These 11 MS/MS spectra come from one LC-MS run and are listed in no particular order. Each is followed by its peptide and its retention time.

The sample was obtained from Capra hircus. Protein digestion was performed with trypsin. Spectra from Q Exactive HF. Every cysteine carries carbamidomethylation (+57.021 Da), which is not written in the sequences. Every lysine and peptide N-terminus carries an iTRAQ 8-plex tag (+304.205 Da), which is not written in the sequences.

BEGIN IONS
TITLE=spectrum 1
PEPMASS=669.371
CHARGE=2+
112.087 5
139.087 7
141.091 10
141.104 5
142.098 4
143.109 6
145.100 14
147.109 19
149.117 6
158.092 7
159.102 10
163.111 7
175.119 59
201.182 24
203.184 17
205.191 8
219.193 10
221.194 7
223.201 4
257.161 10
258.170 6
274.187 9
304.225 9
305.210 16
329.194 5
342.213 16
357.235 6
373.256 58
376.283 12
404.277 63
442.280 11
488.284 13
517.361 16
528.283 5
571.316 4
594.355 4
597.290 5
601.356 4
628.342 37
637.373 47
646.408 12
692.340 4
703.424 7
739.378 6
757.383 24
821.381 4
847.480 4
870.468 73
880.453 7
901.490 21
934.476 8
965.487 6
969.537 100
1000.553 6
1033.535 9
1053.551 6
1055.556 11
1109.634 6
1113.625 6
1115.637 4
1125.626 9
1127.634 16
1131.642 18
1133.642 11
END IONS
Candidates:
1) VLEGM(+15.99)DVVR (confident, 99%)
Fragment ions: 112.087: imm. R-NH3 | 158.092: y1-NH3 | 175.119: y1 | 257.161: y2-NH3 | 274.187: y2 | 373.256: y3 | 376.283: a1 | 404.277: b1 | 488.284: y4 | 517.361: b2 | 571.316: y5-CH4SO | 628.342: y6-CH4SO | 637.373: prec-CH4SO^2+ | 646.408: b3 | 692.340: y6 | 703.424: b4 | 757.383: y7-CH4SO | 821.381: y7 | 870.468: y8-CH4SO | 901.490: b6-CH4SO | 934.476: y8 | 965.487: b6
Elution time: 35.7 minutes

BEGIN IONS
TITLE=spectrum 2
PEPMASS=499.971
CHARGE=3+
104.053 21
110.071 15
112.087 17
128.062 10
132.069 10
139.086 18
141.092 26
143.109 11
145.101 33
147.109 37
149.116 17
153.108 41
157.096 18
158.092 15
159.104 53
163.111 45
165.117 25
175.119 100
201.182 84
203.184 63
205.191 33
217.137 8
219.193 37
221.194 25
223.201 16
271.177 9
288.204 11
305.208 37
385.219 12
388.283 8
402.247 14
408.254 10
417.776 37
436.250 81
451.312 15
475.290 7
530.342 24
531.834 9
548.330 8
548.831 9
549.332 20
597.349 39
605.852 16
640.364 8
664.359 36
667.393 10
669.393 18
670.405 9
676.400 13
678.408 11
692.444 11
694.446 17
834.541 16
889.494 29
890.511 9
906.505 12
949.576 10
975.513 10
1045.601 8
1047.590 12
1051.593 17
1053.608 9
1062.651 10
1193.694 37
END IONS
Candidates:
1) MIDKNLR (confident, 99%)
Fragment ions: 104.053: imm. M | 112.087: imm. R-NH3 | 158.092: y1-NH3 | 175.119: y1 | 271.177: y2-NH3 | 288.204: y2 | 385.219: y3-NH3 | 402.247: y3 | 408.254: a1 | 417.776: y4^2+ | 436.250: b1 | 475.290: y5^2+ | 531.834: y6^2+ | 548.831: b4^2+ | 549.332: b2 | 597.349: b5-NH3^2+ | 605.852: b5^2+ | 664.359: b3 | 834.541: y4 | 949.576: y5 | 1062.651: y6 | 1193.694: b5-NH3
Elution time: 30.4 minutes

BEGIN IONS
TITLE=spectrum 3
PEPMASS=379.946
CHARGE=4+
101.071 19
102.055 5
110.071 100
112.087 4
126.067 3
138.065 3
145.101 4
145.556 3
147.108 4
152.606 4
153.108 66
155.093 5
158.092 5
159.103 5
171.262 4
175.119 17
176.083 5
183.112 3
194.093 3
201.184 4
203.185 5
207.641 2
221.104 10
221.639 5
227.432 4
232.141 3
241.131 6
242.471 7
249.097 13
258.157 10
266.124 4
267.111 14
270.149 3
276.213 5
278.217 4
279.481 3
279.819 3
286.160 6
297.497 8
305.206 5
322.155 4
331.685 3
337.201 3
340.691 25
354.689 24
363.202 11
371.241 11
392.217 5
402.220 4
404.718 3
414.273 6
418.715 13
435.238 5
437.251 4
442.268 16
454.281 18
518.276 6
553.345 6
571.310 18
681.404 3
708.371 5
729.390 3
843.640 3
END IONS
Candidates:
1) HEHQVM(+15.99)LM(+15.99)R (confident, 99%)
Fragment ions: 101.071: imm. Q | 102.055: imm. E | 110.071: imm. H | 112.087: imm. R-NH3 | 158.092: y1-NH3 | 175.119: y1 | 221.639: b1^2+ | 258.157: y2-CH4SO | 279.481: b4^3+ | 286.160: b2^2+ | 322.155: y2 | 354.689: b3^2+ | 371.241: y3-CH4SO | 414.273: a1 | 418.715: b4^2+ | 435.238: y3 | 442.268: b1 | 518.276: y4-CH4SO | 571.310: b2 | 708.371: b3
Elution time: 18.1 minutes

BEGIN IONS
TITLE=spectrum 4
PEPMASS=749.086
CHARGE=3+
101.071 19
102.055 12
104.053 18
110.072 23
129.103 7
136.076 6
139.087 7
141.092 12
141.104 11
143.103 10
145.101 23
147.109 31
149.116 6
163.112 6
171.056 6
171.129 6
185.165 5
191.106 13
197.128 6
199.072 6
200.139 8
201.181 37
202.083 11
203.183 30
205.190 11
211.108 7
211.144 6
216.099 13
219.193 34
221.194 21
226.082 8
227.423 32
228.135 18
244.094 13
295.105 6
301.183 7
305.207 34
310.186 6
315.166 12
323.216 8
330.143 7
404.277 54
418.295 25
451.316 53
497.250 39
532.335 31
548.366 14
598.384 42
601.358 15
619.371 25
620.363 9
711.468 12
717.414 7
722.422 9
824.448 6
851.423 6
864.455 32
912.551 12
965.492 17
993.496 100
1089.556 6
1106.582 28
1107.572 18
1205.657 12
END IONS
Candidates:
1) VQSMNEIVQSNLFK (confident, 99%)
Fragment ions: 101.071: imm. Q | 102.055: imm. E | 104.053: imm. M | 315.166: internal VQS | 330.143: internal QSN | 404.277: b1 | 451.316: y1 | 532.335: b2 | 598.384: y2 | 601.358: b3-H2O | 619.371: b3 | 711.468: y3 | 864.455: b5 | 912.551: y5 | 993.496: b6 | 1089.556: b7-NH3 | 1106.582: b7 | 1205.657: b8
Elution time: 52.1 minutes

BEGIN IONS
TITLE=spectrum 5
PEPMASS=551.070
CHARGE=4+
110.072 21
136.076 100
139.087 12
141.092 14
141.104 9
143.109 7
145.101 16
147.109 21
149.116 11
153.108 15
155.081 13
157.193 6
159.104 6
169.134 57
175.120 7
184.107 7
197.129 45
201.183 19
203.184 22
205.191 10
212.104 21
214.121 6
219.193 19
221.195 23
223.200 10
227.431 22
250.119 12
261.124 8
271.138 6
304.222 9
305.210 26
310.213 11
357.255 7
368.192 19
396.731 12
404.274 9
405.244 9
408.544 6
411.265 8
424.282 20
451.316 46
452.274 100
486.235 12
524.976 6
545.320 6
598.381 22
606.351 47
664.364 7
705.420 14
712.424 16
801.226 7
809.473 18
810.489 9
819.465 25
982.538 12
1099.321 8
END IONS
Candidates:
1) FPGVNYPVLTPNFK (confident, 99%)
Fragment ions: 136.076: imm. Y | 155.081: internal PG | 169.134: internal PV-CO | 184.107: internal PN-CO | 197.129: internal PV | 212.104: internal PN | 261.124: internal YP | 271.138: internal GVN | 305.210: whole tag | 310.213: internal PVL | 368.192: internal PGVN | 396.731: y4-NH3^2+ | 405.244: y4^2+ | 424.282: a1 | 451.316: y1 | 452.274: b1 | 598.381: y2 | 606.351: b3 | 705.420: b4 | 712.424: y3 | 809.473: y4 | 819.465: b5 | 982.538: b6
Elution time: 54.8 minutes

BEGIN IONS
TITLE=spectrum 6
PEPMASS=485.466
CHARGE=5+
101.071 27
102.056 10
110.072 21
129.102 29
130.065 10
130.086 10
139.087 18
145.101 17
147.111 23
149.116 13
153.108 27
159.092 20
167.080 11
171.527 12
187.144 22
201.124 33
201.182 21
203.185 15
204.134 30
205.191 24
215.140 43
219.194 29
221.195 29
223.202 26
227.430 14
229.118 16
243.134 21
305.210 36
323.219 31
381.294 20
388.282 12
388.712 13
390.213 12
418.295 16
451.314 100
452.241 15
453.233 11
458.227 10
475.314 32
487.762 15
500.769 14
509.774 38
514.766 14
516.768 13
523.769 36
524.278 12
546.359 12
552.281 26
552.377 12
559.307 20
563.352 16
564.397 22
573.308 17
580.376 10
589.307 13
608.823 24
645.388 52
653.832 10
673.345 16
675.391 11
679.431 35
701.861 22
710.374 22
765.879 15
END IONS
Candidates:
1) IETSSSHVAEGQTLDLK (confident, 99%)
Fragment ions: 101.071: imm. Q | 102.056: imm. E | 110.072: imm. H | 305.210: whole tag | 418.295: b1 | 451.314: y1 | 514.766: b7-H2O^2+ | 523.769: b7^2+ | 564.397: y2 | 573.308: b8^2+ | 608.823: b9^2+ | 673.345: b10^2+ | 679.431: y3 | 701.861: b11^2+ | 765.879: b12^2+
Elution time: 30.8 minutes

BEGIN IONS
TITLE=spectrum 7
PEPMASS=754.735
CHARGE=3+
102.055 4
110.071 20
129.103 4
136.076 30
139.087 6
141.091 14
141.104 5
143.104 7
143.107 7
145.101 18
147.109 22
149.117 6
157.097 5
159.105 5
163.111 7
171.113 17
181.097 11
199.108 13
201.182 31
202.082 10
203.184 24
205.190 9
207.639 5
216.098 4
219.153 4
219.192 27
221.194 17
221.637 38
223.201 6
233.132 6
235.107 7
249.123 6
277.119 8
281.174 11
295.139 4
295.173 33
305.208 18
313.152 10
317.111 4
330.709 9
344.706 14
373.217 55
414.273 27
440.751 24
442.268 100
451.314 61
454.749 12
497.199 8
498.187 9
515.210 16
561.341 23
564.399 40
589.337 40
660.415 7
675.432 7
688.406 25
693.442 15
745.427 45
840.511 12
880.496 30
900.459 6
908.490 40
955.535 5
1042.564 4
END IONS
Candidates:
1) HFVGYPTNSDFELK (confident, 99%)
Fragment ions: 102.055: imm. E | 110.071: imm. H | 129.103: internal VG-CO | 136.076: imm. Y | 157.097: internal VG | 171.113: internal PT-CO | 181.097: internal PT-H2O | 199.108: internal PT | 202.082: internal NS | 216.098: internal TN | 221.637: b1^2+ | 249.123: internal FE-CO | 277.119: internal FE | 295.139: internal PTN-H2O | 295.173: b2^2+ | 305.208: whole tag | 313.152: internal PTN | 344.706: b3^2+ | 373.217: b4^2+ | 414.273: a1 | 442.268: b1 | 451.314: y1 | 454.749: b5^2+ | 515.210: internal PTNSD | 561.341: a2 | 564.399: y2 | 589.337: b2 | 660.415: a3 | 675.432: y3-H2O | 688.406: b3 | 693.442: y3 | 745.427: b4 | 840.511: y4 | 880.496: a5 | 908.490: b5 | 955.535: y5 | 1042.564: y6
Elution time: 42.1 minutes

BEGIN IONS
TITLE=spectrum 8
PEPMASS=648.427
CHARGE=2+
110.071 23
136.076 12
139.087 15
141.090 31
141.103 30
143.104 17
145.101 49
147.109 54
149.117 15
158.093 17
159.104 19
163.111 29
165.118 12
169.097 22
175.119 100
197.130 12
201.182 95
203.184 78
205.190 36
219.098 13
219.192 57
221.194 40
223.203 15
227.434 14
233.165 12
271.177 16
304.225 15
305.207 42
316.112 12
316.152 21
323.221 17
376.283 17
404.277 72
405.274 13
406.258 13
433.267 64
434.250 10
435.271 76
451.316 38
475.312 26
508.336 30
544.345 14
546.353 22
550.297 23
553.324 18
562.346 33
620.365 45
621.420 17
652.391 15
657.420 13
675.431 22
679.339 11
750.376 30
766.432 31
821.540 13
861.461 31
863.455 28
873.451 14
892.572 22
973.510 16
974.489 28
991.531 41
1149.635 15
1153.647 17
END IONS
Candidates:
1) VASLLGK (confident, 99%)
Fragment ions: 376.283: a1 | 404.277: b1 | 451.316: y1 | 475.312: b2 | 508.336: y2 | 562.346: b3 | 621.420: y3 | 657.420: b4-H2O | 675.431: b4 | 821.540: y5 | 892.572: y6
Likely also present: QLAEDFLR (2+), giving 175.119: y1 | 435.271: y3 | 546.353: b2 | 550.297: y4 | 679.339: y5 | 750.376: y6 | 861.461: b5 | 863.455: y7
Elution time: 45.4 minutes

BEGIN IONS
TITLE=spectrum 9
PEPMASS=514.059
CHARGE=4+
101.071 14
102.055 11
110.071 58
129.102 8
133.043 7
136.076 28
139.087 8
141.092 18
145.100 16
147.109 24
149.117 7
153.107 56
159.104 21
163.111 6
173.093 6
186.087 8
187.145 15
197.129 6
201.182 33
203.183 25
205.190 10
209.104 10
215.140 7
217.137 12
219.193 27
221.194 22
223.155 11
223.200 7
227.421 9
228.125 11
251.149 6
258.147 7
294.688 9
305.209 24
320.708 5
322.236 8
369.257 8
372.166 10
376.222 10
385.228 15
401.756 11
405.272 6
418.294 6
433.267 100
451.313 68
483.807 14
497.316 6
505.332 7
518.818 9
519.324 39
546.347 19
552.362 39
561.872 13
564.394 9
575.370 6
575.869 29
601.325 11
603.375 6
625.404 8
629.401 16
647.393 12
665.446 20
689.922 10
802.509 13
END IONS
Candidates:
1) QLTLSGIYAHITK (confident, 99%)
Fragment ions: 101.071: imm. Q | 110.071: imm. H | 136.076: imm. Y | 305.209: whole tag | 372.166: internal YAH | 401.756: y4^2+ | 405.272: a1 | 433.267: b1 | 451.313: y1 | 518.818: y6^2+ | 546.347: b2 | 552.362: y2 | 629.401: b3-H2O | 647.393: b3 | 665.446: y3 | 802.509: y4
Elution time: 47.7 minutes

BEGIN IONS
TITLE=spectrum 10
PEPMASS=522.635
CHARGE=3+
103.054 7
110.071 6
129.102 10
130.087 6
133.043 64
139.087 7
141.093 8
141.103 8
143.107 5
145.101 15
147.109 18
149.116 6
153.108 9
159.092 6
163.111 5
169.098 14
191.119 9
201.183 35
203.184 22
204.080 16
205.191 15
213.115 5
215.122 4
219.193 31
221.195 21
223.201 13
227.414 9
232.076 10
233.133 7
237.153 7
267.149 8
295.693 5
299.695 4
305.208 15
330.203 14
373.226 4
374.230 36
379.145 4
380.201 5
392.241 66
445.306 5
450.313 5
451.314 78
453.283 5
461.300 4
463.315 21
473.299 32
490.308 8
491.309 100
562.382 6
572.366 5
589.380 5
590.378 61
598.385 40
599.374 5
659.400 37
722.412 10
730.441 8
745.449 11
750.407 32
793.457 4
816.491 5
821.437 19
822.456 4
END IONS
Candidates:
1) SVVCAFFK (confident, 99%)
Fragment ions: 133.043: imm. C(cam) | 299.695: y2^2+ | 305.208: whole tag | 373.226: y3^2+ | 392.241: b1 | 451.314: y1 | 463.315: a2 | 473.299: b2-H2O | 491.309: b2 | 562.382: a3 | 572.366: b3-H2O | 590.378: b3 | 598.385: y2 | 722.412: a4 | 745.449: y3 | 750.407: b4 | 816.491: y4 | 821.437: b5
Elution time: 48.4 minutes

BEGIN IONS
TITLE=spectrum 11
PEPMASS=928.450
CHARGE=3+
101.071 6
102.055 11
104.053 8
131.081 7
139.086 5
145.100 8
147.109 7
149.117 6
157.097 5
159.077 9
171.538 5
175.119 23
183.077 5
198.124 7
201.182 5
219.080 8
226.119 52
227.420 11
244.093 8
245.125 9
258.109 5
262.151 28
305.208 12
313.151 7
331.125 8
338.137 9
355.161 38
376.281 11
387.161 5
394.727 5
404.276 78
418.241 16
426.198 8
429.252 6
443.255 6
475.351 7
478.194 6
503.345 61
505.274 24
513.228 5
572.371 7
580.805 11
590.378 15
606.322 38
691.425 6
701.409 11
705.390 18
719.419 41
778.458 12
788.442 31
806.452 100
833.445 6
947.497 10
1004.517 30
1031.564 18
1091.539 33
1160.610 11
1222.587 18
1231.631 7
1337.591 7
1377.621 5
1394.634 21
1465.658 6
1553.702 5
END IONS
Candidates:
1) VVSESPQEASAGDMSGNQVTSGVSR (confident, 99%)
Fragment ions: 101.071: imm. Q | 102.055: imm. E | 104.053: imm. M | 131.081: internal AS-CO | 157.097: internal GV | 159.077: internal AS | 175.119: y1 | 198.124: internal PQ-CO | 219.080: internal MS | 226.119: internal PQ | 244.093: internal AGD | 245.125: y2-NH3 | 258.109: internal QE | 262.151: y2 | 313.151: internal SPQ | 331.125: internal SAGD | 355.161: internal PQE | 376.281: a1 | 387.161: internal SGNQ | 404.276: b1 | 418.241: y4 | 426.198: internal PQEA | 475.351: a2 | 503.345: b2 | 505.274: y5 | 513.228: internal PQEAS | 572.371: b3-H2O | 590.378: b3 | 606.322: y6 | 691.425: a4 | 701.409: b4-H2O | 705.390: y7 | 719.419: b4 | 778.458: a5 | 788.442: b5-H2O | 806.452: b5 | 833.445: y8 | 947.497: y9 | 1004.517: y10 | 1031.564: b7 | 1091.539: y11 | 1160.610: b8 | 1222.587: y12 | 1231.631: b9 | 1337.591: y13 | 1377.621: y14-NH3 | 1394.634: y14 | 1465.658: y15
Elution time: 34.5 minutes